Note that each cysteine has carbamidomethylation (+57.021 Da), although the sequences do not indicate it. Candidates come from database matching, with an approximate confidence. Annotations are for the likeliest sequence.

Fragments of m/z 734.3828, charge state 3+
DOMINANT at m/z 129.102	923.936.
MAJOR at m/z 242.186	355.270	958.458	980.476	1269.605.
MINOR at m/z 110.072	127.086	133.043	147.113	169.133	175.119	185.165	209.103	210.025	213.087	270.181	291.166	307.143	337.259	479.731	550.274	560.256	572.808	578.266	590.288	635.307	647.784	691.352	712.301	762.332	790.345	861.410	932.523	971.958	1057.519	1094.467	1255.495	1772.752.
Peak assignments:
923.936	y17²⁺
958.458	y9
1269.605	y12
242.186	b2
980.476	y18²⁺
355.270	b3
578.266	y11-NH3²⁺
110.072	Imm-H
337.259	b3-H2O
762.332	y7
861.410	y8
1057.519	y10
213.087	int. PD
572.808	b10²⁺
590.288	y5
479.731	y9²⁺
971.958	y18-NH3²⁺
932.523	b8
635.307	y12²⁺
175.119	y1
169.133	b3-H2O²⁺
Peptide matches:
  LKLPNQTHPDVPVGDESQAR | 90%
Modified residues: none | Formula: C94H153N29O32 | Monoisotopic mass: 2200.1236 Da | Mass error: +1.3 ppm | Intensity explained: 62% | Bond coverage: 9 of 19 | Source protein: Serine--tRNA ligase, mitochondrial (SARS2, Q9NP81) | Position in protein: 168-187 | Organism: Homo sapiens | Neutral mass: 2200.127 Da | Peptide ends: one end was not made by the enzyme

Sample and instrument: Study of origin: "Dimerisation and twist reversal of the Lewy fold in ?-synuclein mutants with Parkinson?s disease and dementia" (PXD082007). The specimen is from Homo sapiens. Conditions of this sample: material: brain; extract: sarkosyl-insoluble fraction; clinical group: Parkinson's disease; method: label-free LC-MS/MS, Q Exactive Plus. The proteins underwent trypsin digestion. The fragments were produced by HCD.